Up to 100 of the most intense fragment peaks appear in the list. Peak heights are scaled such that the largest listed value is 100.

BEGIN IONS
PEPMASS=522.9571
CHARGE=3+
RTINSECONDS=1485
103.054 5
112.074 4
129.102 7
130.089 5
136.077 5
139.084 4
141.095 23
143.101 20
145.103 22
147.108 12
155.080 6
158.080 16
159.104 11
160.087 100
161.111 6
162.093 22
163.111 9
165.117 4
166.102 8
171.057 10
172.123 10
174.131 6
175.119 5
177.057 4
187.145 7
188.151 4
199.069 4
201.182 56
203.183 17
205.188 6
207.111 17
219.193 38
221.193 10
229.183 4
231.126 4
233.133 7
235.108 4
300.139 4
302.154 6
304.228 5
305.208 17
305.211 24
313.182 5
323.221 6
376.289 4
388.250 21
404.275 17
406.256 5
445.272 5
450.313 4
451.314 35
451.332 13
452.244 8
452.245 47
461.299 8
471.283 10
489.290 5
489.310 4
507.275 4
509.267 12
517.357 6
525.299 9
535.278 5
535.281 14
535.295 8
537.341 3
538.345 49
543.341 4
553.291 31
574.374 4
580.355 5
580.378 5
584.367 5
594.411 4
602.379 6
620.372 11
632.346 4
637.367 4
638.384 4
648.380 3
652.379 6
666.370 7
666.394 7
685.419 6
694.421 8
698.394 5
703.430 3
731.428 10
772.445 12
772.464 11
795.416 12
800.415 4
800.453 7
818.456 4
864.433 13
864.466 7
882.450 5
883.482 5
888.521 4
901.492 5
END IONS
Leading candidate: [iTRAQ8plex]-M[Oxidation]TLESFSK[iTRAQ8plex] [0.99]
Modifications: an iTRAQ 8-plex tag on the N-terminus, oxidation on M1 and an iTRAQ 8-plex tag on K8
Molecular formula: C55[13C]14H115N15[15N]2O21S
Theoretical neutral mass: 1565.8585 Da
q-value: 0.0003
Taxon: Mus musculus
Residues the ladder does not order: none
Peak annotations: 305.211 = whole tag | 451.314 = y1 | 452.245 = b1 | 489.290 = b2-CH4SO | 525.299 = a2 | 535.281 = b2-H2O | 538.345 = y2 | 553.291 = b2 | 602.379 = b3-CH4SO | 638.384 = a3 | 666.370 = b3 | 685.419 = y3 | 772.445 = y4 | 795.416 = b4 | 818.456 = b5-CH4SO | 864.433 = b5-H2O | 882.450 = b5 | 883.482 = y5-H2O | 901.492 = y5

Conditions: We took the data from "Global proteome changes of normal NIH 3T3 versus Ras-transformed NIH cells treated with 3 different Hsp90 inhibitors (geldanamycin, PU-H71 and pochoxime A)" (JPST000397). Species of origin: Mus musculus. The sample: material: cultured fibroblast cells; time: 24 h treatment; medium: DMEM with 10% fetal bovine serum; mixed in run: normal NIH-3T3 and Ras-transformed NIH-3T3 cells treated with vehicle (DMSO), geldanamycin, PU-H71 or pochoxime A. Protein cleavage by trypsin. Source instrument: TripleTOF 5600.